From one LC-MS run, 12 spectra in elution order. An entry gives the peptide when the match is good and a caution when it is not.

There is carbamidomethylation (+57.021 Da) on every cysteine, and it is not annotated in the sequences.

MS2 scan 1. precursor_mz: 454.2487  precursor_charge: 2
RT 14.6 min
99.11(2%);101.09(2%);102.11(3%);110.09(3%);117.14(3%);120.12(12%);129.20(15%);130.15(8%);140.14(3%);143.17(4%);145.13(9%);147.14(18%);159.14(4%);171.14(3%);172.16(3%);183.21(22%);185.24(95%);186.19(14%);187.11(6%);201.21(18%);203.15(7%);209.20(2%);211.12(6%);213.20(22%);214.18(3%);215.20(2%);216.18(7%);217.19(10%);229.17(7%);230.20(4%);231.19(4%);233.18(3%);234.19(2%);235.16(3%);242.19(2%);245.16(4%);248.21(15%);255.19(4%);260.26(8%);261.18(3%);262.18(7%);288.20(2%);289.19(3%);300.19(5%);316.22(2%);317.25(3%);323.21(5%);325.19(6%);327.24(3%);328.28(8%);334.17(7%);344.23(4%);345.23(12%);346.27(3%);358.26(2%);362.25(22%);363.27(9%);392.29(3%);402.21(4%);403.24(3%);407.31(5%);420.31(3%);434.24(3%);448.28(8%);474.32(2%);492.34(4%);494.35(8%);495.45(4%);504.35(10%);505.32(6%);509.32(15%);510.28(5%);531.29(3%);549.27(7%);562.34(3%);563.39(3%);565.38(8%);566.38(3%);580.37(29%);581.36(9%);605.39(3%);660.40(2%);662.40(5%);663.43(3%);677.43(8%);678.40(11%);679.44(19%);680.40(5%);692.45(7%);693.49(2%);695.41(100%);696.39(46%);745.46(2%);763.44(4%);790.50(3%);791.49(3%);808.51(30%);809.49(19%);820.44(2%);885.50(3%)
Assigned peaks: 117.14: a2, 120.12: immonium F, 129.20: y1-H2O, 145.13: b2, 147.14: y1, 216.18: b3, 260.26: y2, 407.31: y3, 504.35: y4, 605.39: y5, 692.45: y6, 693.49: y6 M+1, 745.46: y7-H2O, 763.44: y7, 820.44: y8
Peptide: SGASTPFLK
Confidence in the match: 90%
Alternative assignments: VLDAFNTK, probability 5%
PTMs: none
Formula: C41H66N10O13
Observed mass: 906.483 Da
Order not fixed by the main ion series: none

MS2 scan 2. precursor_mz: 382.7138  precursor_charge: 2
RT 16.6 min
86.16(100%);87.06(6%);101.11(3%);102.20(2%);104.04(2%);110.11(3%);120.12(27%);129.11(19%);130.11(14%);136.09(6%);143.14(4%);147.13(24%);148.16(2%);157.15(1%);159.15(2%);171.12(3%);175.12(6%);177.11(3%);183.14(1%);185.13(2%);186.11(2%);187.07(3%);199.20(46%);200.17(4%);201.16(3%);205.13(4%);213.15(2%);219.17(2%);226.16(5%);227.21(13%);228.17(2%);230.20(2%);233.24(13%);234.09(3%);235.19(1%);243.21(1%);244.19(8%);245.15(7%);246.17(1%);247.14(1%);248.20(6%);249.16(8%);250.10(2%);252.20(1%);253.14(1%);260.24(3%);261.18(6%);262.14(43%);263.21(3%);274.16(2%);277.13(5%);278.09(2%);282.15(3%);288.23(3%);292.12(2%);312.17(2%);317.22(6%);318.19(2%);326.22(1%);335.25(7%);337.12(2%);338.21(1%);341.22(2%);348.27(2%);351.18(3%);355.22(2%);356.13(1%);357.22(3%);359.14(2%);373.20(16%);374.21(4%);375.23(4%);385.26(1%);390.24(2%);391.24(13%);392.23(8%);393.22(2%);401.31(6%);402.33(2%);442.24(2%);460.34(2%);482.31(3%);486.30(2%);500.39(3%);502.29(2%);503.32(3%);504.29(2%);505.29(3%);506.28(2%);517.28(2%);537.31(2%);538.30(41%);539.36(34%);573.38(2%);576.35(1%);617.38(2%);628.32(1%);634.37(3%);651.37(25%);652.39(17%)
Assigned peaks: 101.11: a1, 129.11: y1-H2O, 147.13: y1, 317.22: b3
Peptide: KGMVAMK
Confidence in the match: 25%
Alternative assignments: AVSMISR as its M+1 isotope, probability 15%; something else, probability 60%
Observed mass: 763.413 Da

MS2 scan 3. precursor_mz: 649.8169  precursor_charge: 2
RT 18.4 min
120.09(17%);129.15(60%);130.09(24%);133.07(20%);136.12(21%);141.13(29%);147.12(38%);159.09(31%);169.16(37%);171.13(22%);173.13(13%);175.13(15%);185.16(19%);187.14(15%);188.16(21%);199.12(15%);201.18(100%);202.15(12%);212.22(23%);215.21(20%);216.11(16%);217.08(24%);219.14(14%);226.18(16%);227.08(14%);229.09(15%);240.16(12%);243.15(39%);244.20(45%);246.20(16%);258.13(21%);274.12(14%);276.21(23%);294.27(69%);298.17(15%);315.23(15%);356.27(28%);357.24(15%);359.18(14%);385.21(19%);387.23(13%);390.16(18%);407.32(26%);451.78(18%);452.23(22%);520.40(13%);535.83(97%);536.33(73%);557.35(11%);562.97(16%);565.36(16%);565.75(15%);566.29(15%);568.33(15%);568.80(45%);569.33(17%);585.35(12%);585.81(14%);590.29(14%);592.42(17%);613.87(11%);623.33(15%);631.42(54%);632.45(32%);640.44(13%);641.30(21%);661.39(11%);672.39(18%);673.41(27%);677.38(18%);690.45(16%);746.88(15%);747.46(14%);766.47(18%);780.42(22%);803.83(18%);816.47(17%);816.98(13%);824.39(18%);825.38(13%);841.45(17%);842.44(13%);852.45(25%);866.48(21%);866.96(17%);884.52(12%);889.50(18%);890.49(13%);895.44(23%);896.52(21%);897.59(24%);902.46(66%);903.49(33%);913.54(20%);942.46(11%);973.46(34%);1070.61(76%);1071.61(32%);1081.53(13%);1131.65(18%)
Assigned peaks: 129.15: y1-H2O, 136.12: immonium Y, 147.12: y1, 171.13: b2, 258.13: y2-H2O, 276.21: y2, 356.27: b4, 536.33: y8^2, 780.42: y6
Peptide: VAGKYVMNCEK
Confidence in the match: 45%
Alternative assignments: something else, probability 55%
Observed mass: 1297.619 Da

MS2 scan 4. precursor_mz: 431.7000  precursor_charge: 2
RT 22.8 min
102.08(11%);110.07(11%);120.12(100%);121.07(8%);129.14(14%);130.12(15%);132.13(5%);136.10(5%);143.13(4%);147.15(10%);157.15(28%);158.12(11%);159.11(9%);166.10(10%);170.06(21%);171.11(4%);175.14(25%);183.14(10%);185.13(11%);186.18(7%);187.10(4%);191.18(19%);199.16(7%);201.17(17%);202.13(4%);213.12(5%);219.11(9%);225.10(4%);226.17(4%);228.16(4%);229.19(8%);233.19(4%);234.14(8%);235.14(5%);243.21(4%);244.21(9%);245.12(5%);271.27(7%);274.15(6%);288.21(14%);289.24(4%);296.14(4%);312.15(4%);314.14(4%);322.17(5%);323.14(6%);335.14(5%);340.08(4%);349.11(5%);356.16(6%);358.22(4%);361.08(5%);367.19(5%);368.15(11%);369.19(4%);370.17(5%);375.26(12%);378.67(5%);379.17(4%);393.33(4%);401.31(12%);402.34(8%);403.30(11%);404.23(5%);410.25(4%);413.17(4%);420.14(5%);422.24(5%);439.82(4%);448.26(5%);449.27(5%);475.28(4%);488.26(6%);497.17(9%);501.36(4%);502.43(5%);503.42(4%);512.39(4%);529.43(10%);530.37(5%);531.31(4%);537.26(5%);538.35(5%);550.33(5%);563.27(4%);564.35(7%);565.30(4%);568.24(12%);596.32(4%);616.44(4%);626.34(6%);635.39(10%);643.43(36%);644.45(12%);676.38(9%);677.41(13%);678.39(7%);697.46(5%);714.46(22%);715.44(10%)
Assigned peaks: -
Peptide: not identified
Observed mass: 861.385 Da

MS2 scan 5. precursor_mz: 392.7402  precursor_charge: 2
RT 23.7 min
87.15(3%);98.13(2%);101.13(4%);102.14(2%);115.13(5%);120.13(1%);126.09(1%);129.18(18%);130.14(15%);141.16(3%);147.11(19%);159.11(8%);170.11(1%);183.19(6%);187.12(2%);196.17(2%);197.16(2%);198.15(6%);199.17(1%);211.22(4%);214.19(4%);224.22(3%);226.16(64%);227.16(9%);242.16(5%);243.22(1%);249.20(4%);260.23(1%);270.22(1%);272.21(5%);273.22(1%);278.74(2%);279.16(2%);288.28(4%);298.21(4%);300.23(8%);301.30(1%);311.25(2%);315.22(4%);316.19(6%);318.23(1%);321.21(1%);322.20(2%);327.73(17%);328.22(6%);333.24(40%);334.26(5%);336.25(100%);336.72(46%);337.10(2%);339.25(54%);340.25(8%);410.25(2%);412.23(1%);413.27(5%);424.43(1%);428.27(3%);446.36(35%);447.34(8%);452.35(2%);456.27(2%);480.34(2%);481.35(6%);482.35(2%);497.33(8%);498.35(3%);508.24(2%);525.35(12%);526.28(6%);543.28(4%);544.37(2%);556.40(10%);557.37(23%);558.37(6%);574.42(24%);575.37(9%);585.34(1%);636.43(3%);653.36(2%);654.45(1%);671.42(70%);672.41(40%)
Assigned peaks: -
Peptide: none found
Observed mass: 783.466 Da

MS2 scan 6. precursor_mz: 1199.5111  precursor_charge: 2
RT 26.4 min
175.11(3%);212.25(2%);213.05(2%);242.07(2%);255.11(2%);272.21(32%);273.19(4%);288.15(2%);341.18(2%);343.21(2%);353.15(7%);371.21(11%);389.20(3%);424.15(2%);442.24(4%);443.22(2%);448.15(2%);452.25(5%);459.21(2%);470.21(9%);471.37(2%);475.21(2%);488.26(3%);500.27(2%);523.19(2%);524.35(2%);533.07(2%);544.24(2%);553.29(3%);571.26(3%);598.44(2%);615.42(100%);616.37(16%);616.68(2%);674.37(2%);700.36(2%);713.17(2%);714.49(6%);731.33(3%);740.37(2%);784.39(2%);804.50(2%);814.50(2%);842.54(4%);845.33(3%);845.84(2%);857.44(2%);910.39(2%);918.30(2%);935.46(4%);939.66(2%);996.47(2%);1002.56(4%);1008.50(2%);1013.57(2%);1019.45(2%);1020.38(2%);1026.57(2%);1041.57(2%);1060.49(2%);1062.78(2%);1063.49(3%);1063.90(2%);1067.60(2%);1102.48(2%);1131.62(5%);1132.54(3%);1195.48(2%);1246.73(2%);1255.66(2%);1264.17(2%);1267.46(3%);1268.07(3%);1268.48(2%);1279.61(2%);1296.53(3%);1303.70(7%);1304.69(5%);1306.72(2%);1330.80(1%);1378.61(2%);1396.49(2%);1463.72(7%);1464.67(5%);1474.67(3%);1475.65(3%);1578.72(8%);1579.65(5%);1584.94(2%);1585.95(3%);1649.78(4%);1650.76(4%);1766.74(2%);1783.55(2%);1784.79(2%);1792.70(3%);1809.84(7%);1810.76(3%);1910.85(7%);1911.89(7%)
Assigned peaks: 175.11: y1, 272.21: y2, 371.21: b4-H2O or y3, 389.20: b4, 470.21: b5-H2O, 471.37: b5-H2O M+1, 488.26: b5, 571.26: b6-H2O, 615.42: y5, 616.37: y5 M+1, 714.49: y6, 731.33: b7-H2O, 842.54: y7, 935.46: b9, 1002.56: y8, 1131.62: y9, 1132.54: y9 M+1, 1267.46: b12, 1303.70: y11, 1304.69: y11 M+1, 1396.49: b13, 1463.72: y12, 1464.67: y12 M+1, 1578.72: y13, 1579.65: y13 M+1, 1649.78: y14, 1650.76: y14 M+1, 1792.70: y15-NH3, 1809.84: y15, 1810.76: y15 M+1, 1910.85: y16, 1911.89: y16 M+1
Peptide: ESATVTCADCGDECQVPFVPR
Confidence in the match: 99%
PTMs: only the fixed ones
Formula: C97H152N28O37S3
Observed mass: 2397.008 Da
Order not fixed by the main ion series: E1-T4, G11-D12, P17-V19

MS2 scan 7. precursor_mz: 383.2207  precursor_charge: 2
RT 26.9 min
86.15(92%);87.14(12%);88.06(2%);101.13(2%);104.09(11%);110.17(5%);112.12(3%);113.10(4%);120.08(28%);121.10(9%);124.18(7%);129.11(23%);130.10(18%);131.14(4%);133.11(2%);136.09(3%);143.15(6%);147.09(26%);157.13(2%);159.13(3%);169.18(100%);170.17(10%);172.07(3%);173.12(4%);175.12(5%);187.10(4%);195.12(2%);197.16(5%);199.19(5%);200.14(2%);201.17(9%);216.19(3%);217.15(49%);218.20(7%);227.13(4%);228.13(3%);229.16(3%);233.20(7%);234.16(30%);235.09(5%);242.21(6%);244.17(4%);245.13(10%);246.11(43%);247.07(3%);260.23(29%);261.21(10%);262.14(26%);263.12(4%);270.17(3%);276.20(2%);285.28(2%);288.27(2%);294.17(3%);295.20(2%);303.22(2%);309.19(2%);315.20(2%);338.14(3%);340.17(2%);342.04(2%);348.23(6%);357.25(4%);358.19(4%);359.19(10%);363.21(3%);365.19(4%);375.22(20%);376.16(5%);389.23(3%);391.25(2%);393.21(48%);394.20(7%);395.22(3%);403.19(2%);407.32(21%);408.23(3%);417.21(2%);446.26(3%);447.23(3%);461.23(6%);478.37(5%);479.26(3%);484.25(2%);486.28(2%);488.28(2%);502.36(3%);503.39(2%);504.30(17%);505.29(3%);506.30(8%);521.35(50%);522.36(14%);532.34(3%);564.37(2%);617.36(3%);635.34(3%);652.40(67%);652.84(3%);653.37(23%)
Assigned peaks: -
Peptide: not identified
Observed mass: 764.427 Da

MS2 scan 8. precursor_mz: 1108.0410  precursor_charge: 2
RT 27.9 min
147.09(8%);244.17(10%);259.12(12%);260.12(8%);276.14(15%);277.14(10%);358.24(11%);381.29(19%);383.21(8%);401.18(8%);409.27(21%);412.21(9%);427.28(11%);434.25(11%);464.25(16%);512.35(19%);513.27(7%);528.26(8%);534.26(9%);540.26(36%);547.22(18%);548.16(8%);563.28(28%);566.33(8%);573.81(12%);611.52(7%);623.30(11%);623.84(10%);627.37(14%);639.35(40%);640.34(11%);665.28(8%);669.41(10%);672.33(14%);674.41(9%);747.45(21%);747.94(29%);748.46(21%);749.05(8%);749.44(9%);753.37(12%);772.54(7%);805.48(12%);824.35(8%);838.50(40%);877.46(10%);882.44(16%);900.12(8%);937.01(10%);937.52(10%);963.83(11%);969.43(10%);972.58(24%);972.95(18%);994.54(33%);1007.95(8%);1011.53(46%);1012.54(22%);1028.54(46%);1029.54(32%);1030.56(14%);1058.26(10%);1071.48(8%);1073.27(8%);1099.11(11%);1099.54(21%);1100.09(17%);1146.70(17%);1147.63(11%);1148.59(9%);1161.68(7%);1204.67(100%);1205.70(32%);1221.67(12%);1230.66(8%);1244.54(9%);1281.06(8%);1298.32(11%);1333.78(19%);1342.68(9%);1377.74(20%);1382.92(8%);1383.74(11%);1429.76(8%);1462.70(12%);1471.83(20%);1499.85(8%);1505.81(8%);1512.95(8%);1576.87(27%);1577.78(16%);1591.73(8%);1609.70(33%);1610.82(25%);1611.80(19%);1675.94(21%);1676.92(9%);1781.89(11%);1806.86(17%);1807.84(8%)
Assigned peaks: 147.09: y1, 244.17: a3, 276.14: y2, 381.29: a4, 409.27: b4, 434.25: y4, 512.35: a5, 540.26: b5, 563.28: y5, 639.35: b6, 640.34: b6 M+1, 674.41: y6-NH3, 753.37: b7, 838.50: y7, 882.44: b8, 937.52: y8, 972.58: y17^2, 994.54: y9, 1007.95: y18^2, 1011.53: b9, 1012.54: b9 M+1, 1099.11: prec-H2O^2, 1204.67: y11, 1205.70: y11 M+1, 1221.67: b11, 1333.78: y12, 1377.74: b13, 1462.70: y13, 1576.87: y14, 1577.78: y14 M+1, 1675.94: y15, 1676.92: y15 M+1, 1781.89: b16, 1806.86: y16, 1807.84: y16 M+1
Peptide: ISAHMVNEEPIGVFQETGEK
Confidence in the match: 99%
PTMs: none
Formula: C96H151N25O33S
Observed mass: 2214.067 Da
Order not fixed by the main ion series: I1-S2, P10-I11, F14-Q15, T17-G18

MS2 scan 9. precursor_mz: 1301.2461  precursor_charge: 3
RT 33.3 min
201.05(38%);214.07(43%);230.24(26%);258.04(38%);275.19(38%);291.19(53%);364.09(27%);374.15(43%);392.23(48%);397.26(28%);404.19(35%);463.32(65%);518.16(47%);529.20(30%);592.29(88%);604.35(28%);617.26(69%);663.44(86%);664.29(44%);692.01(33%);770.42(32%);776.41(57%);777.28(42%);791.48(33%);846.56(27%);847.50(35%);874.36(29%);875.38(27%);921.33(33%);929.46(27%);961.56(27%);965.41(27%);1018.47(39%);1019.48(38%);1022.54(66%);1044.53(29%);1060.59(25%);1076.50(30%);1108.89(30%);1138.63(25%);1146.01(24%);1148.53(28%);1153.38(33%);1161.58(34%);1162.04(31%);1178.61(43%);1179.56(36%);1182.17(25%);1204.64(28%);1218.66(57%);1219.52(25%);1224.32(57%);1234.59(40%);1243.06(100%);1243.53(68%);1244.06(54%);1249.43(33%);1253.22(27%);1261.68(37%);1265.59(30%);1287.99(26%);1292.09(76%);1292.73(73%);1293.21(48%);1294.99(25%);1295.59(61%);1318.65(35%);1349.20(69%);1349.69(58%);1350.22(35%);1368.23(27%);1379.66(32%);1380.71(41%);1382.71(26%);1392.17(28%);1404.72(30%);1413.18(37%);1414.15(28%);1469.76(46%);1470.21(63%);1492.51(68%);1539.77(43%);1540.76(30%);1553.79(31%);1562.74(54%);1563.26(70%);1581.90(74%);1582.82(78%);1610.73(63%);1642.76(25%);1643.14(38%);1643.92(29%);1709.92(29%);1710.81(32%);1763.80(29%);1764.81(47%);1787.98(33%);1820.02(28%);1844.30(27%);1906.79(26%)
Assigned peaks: -
Peptide: no peptide assigned
Observed mass: 3900.716 Da

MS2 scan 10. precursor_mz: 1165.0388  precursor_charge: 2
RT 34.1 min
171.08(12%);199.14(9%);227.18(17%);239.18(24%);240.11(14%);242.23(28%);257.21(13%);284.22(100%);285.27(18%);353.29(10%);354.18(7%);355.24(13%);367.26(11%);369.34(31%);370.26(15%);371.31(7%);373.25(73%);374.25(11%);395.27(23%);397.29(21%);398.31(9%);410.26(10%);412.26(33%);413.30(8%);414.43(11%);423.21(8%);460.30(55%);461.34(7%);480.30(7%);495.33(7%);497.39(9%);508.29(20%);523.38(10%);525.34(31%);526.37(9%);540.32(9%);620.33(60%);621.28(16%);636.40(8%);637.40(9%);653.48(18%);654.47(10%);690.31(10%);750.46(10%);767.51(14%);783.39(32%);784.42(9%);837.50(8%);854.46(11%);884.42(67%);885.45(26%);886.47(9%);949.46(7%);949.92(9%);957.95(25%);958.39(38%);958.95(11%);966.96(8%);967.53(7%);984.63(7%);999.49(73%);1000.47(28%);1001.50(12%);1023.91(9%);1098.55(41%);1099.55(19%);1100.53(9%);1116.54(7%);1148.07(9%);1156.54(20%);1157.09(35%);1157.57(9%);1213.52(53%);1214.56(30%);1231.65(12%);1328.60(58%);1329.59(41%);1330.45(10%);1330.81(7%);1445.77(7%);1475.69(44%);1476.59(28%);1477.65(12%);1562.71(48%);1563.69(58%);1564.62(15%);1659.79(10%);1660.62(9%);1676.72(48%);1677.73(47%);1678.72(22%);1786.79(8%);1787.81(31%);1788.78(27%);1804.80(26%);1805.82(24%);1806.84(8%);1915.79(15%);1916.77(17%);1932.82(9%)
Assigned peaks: 171.08: b2, 284.22: b3, 355.24: y3-H2O, 369.34: a4, 373.25: y3, 374.25: y3 M+1, 397.29: b4, 460.30: y4, 461.34: y4 M+1, 497.39: a5, 508.29: b5-NH3, 525.34: b5, 526.37: b5 M+1, 620.33: y5, 621.28: y5 M+1, 636.40: b6-NH3, 653.48: b6, 654.47: b6 M+1, 750.46: b7-NH3, 767.51: b7, 783.39: y6, 784.42: y6 M+1, 837.50: b8-NH3, 854.46: b8, 884.42: y7, 885.45: y7 M+1, 966.96: y16^2, 984.63: b9-NH3, 999.49: y8, 1000.47: y8 M+1, 1098.55: y9, 1116.54: b10, 1213.52: y10, 1214.56: y10 M+1, 1231.65: b11, 1328.60: y11, 1329.59: y11 M+1, 1445.77: b13, 1475.69: y12, 1476.59: y12 M+1, 1562.71: y13, 1676.72: y14, 1677.73: y14 M+1, 1786.79: y15-H2O, 1787.81: y15-NH3, 1788.78: y15-NH3 M+1, 1804.80: y15, 1805.82: y15 M+1, 1915.79: y16-NH3, 1916.77: y16-NH3 M+1, 1932.82: y16
Peptide: IGLLQQNSFDDVDTYCSPEK
Confidence in the match: 99%
PTMs: only the fixed ones
Formula: C100H153N25O37S
Observed mass: 2328.063 Da
Order not fixed by the main ion series: I1-G2, P18-K20

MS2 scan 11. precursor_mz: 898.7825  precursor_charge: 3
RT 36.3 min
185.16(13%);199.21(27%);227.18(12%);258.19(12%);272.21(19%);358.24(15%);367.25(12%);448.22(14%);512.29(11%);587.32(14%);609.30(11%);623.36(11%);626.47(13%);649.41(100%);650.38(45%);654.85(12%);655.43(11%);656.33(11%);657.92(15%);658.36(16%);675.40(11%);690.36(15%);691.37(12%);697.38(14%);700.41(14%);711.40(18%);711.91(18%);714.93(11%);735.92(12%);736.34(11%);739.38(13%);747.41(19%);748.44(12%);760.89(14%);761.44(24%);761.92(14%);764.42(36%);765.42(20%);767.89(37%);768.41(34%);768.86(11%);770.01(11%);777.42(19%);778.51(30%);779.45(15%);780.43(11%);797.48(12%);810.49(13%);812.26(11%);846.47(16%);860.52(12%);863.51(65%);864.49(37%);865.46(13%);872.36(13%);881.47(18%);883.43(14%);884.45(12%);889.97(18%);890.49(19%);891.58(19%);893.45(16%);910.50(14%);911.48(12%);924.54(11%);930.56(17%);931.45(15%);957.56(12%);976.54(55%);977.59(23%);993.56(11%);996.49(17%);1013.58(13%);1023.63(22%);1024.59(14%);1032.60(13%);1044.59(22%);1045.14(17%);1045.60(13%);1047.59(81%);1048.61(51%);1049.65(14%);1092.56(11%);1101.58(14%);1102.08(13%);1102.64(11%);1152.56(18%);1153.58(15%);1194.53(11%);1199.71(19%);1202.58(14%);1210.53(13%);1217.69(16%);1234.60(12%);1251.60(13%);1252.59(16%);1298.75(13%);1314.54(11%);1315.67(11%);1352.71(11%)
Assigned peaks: 199.21: a2, 227.18: b2, 367.25: y3, 512.29: b9^2, 609.30: y12^2, 649.41: y6, 650.38: y6 M+1, 657.92: b12^2, 739.38: b13^2, 747.41: y7-NH3, 748.44: y7-NH3 M+1, 764.42: y7, 765.42: y7 M+1, 767.89: b14^2, 846.47: y8-NH3, 863.51: y8, 864.49: y8 M+1, 910.50: b8, 976.54: y9, 977.59: y9 M+1, 1023.63: b9 or b19^2, 1047.59: y10, 1048.61: y10 M+1, 1217.69: y12, 1234.60: y23^2
Peptide: LIGM(+15.99)DQHVLSGM(+15.99)YGIAIVDPANGYK
Confidence in the match: 99%
PTMs: oxidation on M4 and oxidation on M12
Formula: C119H188N30O37S2
Observed mass: 2693.326 Da
Order not fixed by the main ion series: G3-V8, S10-M12, P20-N22, G23-K25

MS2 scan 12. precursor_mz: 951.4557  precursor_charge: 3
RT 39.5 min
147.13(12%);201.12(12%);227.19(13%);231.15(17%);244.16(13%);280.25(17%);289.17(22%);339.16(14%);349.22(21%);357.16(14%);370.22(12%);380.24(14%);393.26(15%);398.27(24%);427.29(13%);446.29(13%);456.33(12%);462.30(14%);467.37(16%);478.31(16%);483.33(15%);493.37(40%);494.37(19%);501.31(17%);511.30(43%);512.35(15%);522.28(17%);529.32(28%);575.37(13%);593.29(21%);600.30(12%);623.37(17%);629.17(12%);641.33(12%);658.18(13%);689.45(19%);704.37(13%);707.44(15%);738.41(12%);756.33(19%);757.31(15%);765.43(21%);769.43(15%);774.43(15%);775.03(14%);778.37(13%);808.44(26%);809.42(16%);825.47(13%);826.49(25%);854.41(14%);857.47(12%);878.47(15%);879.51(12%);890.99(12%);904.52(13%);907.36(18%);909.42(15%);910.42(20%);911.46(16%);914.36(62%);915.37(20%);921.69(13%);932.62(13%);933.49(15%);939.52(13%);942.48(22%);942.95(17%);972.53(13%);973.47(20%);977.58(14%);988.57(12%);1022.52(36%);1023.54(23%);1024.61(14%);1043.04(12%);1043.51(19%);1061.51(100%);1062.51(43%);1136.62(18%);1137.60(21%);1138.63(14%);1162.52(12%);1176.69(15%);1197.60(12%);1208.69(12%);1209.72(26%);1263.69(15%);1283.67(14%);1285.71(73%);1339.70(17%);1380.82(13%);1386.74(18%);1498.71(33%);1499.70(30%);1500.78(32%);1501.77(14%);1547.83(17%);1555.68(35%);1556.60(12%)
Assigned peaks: -
Peptide: unknown
Observed mass: 2851.345 Da

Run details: Sample source (organism): Nitrosopumilus maritimus SCM1. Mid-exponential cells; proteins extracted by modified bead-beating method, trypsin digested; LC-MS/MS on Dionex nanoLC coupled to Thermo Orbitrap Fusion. Sample conditions: strain: SCM1; material: whole cells; medium: trace metal clean medium with 1 mM ammonia. Peptides were generated by digestion with trypsin. Mass spectrometer used: Orbitrap Fusion. The fragment scans are low resolution (about ±0.5 m/z).